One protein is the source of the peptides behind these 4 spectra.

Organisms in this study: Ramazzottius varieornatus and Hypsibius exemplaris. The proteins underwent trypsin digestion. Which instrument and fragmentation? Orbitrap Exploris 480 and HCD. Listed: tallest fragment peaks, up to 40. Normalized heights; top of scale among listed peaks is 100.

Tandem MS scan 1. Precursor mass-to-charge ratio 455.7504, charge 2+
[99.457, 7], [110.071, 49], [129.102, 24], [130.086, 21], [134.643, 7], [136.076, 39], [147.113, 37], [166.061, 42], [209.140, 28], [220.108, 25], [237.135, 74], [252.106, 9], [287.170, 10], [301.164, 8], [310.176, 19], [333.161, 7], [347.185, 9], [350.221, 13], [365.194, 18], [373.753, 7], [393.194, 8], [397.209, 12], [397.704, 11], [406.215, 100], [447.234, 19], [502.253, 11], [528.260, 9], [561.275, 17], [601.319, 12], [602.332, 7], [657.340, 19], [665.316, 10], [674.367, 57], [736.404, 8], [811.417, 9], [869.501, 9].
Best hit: VHLNHYK
Assignment confidence: 99%
Peaks accounted for: immonium H (110.071), y(1)-H2O+ (129.102), y(1)-NH3+ (130.086), immonium Y (136.076), y(1)+ (147.113), a(2)+ (209.140), b(2)+ (237.135), b(5)++ (301.164), y(2)+ (310.176), b(3)+ (350.221), HLN internal (365.194), y(6)-NH3++ (397.704), y(6)++ (406.215), y(3)+ (447.234), HLNH internal (502.253), LNHY internal (528.260), y(4)+ (561.275), b(5)+ (601.319), y(5)-NH3+ (657.340), y(5)+ (674.367), y(6)+ (811.417)

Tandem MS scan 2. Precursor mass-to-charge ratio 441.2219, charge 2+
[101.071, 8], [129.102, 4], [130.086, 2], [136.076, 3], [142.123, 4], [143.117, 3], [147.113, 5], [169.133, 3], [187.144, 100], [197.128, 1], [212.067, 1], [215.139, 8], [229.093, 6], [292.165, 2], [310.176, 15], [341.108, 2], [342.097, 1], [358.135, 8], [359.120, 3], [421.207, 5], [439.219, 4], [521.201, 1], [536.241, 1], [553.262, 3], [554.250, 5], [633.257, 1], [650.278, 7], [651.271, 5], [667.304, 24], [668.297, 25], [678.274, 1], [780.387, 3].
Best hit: TINNEYK
Assignment confidence: 99%
Peaks accounted for: y(1)-H2O+ (129.102), y(1)-NH3+ (130.086), immonium Y (136.076), y(1)+ (147.113), a(2)+ (187.144), b(2)-H2O+ (197.128), b(2)+ (215.139), NN internal (229.093), y(2)-H2O+ (292.165), y(2)+ (310.176), NNE internal (358.135), y(3)-H2O+ (421.207), y(3)+ (439.219), NNEY internal (521.201), y(4)-NH3+ (536.241), y(4)+ (553.262), y(5)-NH3+ (650.278), y(5)+ (667.304), y(6)+ (780.387)

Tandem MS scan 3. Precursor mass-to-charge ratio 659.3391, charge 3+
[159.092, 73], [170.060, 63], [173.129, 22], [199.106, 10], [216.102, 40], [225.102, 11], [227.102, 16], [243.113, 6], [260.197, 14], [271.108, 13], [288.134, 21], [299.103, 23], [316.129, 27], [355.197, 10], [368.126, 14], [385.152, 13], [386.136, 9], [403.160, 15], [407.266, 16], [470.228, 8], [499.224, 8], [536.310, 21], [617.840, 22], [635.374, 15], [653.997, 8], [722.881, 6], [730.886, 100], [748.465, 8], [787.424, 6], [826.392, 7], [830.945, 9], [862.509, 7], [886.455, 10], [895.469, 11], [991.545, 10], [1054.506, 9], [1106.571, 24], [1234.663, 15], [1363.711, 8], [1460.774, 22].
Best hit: WESIPEKDENLVEFLK
Assignment confidence: 99%
Peaks accounted for: immonium W (159.092), PE-CO internal (199.106), PE internal (227.102), y(2)+ (260.197), a(2)+ (288.134), b(2)+ (316.129), PEK internal (355.197), b(3)-H2O+ (385.152), b(3)+ (403.160), y(3)+ (407.266), PEKD internal (470.228), y(4)+ (536.310), y(10)++ (617.840), y(5)+ (635.374), y(12)++ (730.886), y(6)+ (748.465), y(13)++ (787.424), y(14)++ (830.945), y(7)+ (862.509), y(15)-H2O++ (886.455), y(15)++ (895.469), y(8)+ (991.545), y(9)+ (1106.571), y(10)+ (1234.663), y(11)+ (1363.711), y(12)+ (1460.774)

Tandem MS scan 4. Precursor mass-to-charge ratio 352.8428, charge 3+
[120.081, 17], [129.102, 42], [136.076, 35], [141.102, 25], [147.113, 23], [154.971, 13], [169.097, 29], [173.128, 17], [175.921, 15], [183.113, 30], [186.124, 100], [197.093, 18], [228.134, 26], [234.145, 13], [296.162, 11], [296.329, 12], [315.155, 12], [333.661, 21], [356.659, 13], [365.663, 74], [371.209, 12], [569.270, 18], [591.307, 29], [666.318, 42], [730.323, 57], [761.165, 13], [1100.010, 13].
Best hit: LNVPM(ox)DHSK
Assignment confidence: 99%
Peaks accounted for: y(1)-H2O+ (129.102), y(1)+ (147.113), b(2)+ (228.134), y(2)+ (234.145), y(6)-H2O++ (356.659), y(6)++ (365.663), y(3)+ (371.209), y(5)-CH4SO+ (569.270), y(6)-CH4SO+ (666.318), y(6)+ (730.323)

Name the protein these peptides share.
SAHS8 (RvY_02430-1, A0A1D1UJQ1, Ramazzottius varieornatus).

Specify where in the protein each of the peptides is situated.
WESIPEKDENLVEFLK (39-54), LNVPMDHSK (56-64), VHLNHYK (71-77), TINNEYK (142-148).

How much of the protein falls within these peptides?
Coverage: 39 of 173 residues, 23%.